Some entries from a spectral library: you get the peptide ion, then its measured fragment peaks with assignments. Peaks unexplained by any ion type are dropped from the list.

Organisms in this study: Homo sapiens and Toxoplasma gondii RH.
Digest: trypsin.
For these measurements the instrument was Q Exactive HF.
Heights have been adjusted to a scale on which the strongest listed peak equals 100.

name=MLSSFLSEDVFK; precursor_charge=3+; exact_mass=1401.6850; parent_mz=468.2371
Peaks
  120.081(37) (immonium F)
  129.103(13) (y1-H2O)
  130.087(6) (y1-NH3)
  147.113(9) (y1)
  245.132(15) (b2)
  294.182(28) (y2)
  304.129(11) (int. SSF-H2O)
  322.140(6) (int. SSF)
  332.111(22) (int. SED)
  508.279(22) (y4)
  637.321(12) (y5)
  724.351(100) (y6)
END
How sure: near certain

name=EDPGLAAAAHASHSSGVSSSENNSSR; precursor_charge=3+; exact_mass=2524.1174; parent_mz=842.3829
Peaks
  268.166(4) (int. PGL)
  577.274(4) (y5)
  654.309(4) (b7)
  706.322(4) (y6)
  761.024(23) (y24^3)
  793.349(11) (y7)
  796.846(4) (y16^2)
  856.379(6) (y17-H2O^2)
  865.382(25) (y17^2)
  880.374(16) (y8)
  900.898(22) (y18^2)
  927.401(7) (y19-H2O^2)
  936.417(36) (y19^2)
  962.924(12) (y20-H2O^2)
  967.411(55) (y9)
  971.936(53) (y20^2)
  998.449(15) (y21-H2O^2)
  1007.455(100) (y21^2)
  1063.993(24) (y22^2)
  1066.480(7) (y10)
  1084.006(4) (y23-NH3^2)
  1092.504(45) (y23^2)
  1123.502(24) (y11)
  1132.536(9) (y24-NH3^2)
  1141.032(31) (y24^2)
  1210.526(32) (y12)
  1297.567(35) (y13)
  1434.621(17) (y14)
  1521.653(34) (y15)
  1592.703(25) (y16)
END
How sure: near certain

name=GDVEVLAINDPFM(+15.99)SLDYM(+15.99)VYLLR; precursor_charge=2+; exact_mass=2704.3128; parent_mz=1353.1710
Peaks
  383.157(2) (b4-H2O)
  401.167(7) (b4)
  472.239(3) (a5)
  482.225(2) (b5-H2O)
  500.236(10) (b5)
  564.347(6) (y4)
  613.323(6) (b6)
  656.362(2) (a7)
  663.416(2) (y5)
  666.349(2) (b7-H2O)
  684.356(16) (b7)
  797.438(2) (b8)
  909.516(14) (y7-CH4SO)
  973.518(13) (y7)
  1024.549(5) (y8-CH4SO)
  1088.534(11) (y8)
  1288.660(10) (y10)
  1518.757(9) (y12-CH4SO)
  1615.814(100) (y13-CH4SO)
  1661.805(7) (y13-H2O)
  1679.814(17) (y13)
  1844.894(38) (y15-CH4SO)
END
How sure: near certain